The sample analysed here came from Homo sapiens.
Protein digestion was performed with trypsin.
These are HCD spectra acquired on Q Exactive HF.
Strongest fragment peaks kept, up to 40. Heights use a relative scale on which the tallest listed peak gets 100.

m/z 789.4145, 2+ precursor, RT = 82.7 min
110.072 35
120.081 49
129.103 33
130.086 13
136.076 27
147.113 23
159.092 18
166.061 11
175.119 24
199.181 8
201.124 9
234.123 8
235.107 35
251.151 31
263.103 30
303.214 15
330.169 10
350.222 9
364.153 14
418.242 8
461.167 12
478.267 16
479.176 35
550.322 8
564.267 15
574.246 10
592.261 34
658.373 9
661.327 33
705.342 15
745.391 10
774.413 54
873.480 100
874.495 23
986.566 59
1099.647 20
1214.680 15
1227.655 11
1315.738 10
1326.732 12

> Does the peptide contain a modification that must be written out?
None.

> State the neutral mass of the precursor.
1576.814 Da, from (m/z − 1.00728) × 2.

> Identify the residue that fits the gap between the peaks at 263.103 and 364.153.
Observed difference: 101.050. Matching residue: threonine (T). Residue mass: 101.048.

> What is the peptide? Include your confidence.
DFTDLIVINEDRK - secure

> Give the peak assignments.
873.480 y7, 986.566 y8, 774.413 y6, 120.081 imm. F, 235.107 a2, 479.176 b4, 592.261 b5, 129.103 y1-H2O, 661.327 y5, 263.103 b2, 147.113 y1, 1099.647 y9, 1214.680 y10, 303.214 y2, 705.342 b6, 564.267 a5, 364.153 b3, 130.086 y1-NH3, 461.167 b4-H2O, 574.246 b5-H2O, 330.169 int. TDL, 658.373 y11(2+), 550.322 y9(2+), 418.242 y3

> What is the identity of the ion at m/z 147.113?
The peak at m/z 147.113 is assigned to y1, which represents the last residue (K), charge 1+.

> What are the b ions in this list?
b2, b3, b4, b5 and b6.

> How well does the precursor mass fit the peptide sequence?
The calculated m/z comes out at 789.4121, for an error of +3.0 ppm.